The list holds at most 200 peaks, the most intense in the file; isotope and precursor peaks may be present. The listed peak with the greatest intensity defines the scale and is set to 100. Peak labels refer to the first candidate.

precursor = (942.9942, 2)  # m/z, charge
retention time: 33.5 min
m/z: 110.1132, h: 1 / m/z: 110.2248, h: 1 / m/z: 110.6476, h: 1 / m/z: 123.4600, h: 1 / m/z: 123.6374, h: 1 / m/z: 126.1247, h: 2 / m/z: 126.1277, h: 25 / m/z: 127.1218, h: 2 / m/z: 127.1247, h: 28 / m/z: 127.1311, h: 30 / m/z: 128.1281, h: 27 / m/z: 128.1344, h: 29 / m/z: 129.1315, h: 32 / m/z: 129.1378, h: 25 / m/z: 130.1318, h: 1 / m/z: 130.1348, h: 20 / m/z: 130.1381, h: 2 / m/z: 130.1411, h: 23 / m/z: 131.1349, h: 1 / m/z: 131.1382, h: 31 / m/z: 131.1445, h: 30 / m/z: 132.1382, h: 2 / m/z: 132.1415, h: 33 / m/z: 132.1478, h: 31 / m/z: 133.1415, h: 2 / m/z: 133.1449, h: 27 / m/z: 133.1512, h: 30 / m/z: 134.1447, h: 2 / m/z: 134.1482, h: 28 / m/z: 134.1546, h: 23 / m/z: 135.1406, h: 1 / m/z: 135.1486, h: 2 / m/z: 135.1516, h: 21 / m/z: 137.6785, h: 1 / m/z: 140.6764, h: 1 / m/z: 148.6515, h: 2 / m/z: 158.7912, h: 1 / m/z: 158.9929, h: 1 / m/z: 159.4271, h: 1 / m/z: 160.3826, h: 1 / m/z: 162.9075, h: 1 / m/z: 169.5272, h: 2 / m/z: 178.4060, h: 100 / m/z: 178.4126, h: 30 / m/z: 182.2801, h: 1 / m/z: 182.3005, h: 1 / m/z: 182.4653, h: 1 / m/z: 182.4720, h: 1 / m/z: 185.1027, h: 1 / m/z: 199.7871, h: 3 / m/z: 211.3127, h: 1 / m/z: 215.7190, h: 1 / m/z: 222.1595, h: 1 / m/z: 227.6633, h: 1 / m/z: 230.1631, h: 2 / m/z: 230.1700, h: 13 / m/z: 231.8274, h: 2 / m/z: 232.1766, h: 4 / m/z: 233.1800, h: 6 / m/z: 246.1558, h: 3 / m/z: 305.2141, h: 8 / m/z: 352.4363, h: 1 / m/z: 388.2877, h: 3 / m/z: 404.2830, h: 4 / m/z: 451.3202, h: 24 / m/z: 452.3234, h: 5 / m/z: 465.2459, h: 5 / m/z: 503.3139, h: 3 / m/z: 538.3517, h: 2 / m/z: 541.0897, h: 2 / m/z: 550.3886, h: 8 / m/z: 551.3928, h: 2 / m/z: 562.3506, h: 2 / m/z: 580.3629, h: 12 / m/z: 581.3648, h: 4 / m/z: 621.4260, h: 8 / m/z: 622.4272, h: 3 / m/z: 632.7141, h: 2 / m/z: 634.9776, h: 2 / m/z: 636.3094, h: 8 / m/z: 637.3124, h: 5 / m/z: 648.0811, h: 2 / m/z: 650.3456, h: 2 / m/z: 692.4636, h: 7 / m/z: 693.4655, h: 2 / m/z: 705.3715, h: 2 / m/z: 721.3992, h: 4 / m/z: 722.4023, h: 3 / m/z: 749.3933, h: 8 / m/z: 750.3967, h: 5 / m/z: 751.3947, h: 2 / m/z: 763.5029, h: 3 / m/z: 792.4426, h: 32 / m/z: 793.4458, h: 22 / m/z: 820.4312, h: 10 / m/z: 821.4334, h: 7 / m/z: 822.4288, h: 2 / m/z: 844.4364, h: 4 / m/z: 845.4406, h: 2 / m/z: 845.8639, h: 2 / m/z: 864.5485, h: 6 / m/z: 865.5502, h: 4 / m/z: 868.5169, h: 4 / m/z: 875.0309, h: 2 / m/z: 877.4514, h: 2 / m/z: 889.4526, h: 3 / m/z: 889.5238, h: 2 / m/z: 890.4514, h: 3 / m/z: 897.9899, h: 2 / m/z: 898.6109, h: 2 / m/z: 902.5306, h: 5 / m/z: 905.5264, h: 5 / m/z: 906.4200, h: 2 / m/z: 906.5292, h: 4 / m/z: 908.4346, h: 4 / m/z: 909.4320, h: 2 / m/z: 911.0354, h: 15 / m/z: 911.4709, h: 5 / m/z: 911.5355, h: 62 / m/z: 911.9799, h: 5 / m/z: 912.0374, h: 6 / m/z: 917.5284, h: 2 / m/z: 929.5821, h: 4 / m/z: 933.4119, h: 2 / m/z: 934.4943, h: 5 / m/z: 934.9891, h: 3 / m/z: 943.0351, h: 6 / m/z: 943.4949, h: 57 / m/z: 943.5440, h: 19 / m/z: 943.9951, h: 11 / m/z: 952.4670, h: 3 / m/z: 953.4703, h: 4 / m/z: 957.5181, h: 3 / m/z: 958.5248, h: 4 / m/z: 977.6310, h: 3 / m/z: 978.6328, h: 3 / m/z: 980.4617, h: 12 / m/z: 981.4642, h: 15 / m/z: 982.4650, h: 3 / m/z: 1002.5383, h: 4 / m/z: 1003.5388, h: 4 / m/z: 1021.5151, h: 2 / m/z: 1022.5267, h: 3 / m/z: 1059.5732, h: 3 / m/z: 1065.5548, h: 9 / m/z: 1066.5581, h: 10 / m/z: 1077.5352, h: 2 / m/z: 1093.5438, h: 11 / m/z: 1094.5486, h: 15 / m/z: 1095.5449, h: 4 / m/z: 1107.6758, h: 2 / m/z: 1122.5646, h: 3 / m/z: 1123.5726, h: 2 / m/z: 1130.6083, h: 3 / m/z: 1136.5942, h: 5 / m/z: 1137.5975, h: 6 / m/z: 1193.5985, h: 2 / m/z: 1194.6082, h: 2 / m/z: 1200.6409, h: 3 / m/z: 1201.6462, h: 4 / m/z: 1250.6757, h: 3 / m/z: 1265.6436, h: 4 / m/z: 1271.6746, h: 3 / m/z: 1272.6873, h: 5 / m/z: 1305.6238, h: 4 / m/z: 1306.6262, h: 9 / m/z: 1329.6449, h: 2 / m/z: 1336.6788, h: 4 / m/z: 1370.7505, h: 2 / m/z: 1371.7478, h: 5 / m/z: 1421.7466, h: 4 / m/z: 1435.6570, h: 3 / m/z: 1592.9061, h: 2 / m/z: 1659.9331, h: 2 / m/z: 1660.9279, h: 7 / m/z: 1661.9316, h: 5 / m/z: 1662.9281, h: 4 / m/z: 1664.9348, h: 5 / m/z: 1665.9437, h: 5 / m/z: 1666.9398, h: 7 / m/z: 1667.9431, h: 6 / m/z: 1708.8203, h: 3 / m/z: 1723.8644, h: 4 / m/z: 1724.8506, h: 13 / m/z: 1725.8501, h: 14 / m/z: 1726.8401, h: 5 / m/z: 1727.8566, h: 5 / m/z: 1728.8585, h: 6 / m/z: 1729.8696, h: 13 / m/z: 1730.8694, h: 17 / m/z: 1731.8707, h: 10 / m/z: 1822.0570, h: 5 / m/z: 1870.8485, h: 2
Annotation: 451.32 [y1], 580.36 [y2], 792.44 [y4], 905.53 [y5], 1065.55 [y6], 1136.59 [y7], 465.25 [b1], 636.31 [b3], 749.39 [b4], 820.43 [b5], 980.46 [b6], 1093.54 [b7], 1305.62 [b9], 562.35 [y2-H2O], 721.40 [a4], 952.47 [a6], 305.21 [whole tag], 126.12 [reporter ion], 126.13 [reporter ion], 127.12 [reporter ion], 127.12 [reporter ion], 127.13 [reporter ion], 128.13 [reporter ion], 128.13 [reporter ion], 129.13 [reporter ion], 129.14 [reporter ion], 130.13 [reporter ion], 130.13 [reporter ion], 130.14 [reporter ion], 130.14 [reporter ion], 131.13 [reporter ion], 131.14 [reporter ion], 131.14 [reporter ion], 132.14 [reporter ion], 132.14 [reporter ion], 132.15 [reporter ion], 133.14 [reporter ion], 133.14 [reporter ion], 133.15 [reporter ion], 134.14 [reporter ion], 134.15 [reporter ion], 134.15 [reporter ion], 135.15 [reporter ion], 135.15 [reporter ion], 452.32 [y1+i], 581.36 [y2+i], 637.31 [b3+i], 722.40 [a4+i], 750.40 [b4+i], 751.39 [b4+2i], 793.45 [y4+i], 821.43 [b5+i], 906.53 [y5+i], 981.46 [b6+i], 982.47 [b6+2i], 1066.56 [y6+i], 1137.60 [y7+i]
Peptide call: (tmtpro)-C(cam)GNLAC(cam)LPDEK(tmtpro) [confident, 99%]
Precursor mass error: +0.4 ppm | Backbone bonds with an ion: 8 of 10 | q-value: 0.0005 | Residues whose order the peaks leave open: G2-N3, P8-D9

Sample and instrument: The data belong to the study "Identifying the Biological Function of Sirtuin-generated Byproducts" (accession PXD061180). Derived from Homo sapiens. Sample conditions: strain: HCT116; material: cell lysate; extract: soluble fraction after 48-58 °C heat gradient; multiplexed treatments: water control, O-acetyl-ADP-ribose, ADP-ribose, nicotinamide, NAD, AMP (1 mM each). Protein cleavage by trypsin. The instrument in this experiment was Orbitrap Fusion Lumos; ions were fragmented by HCD.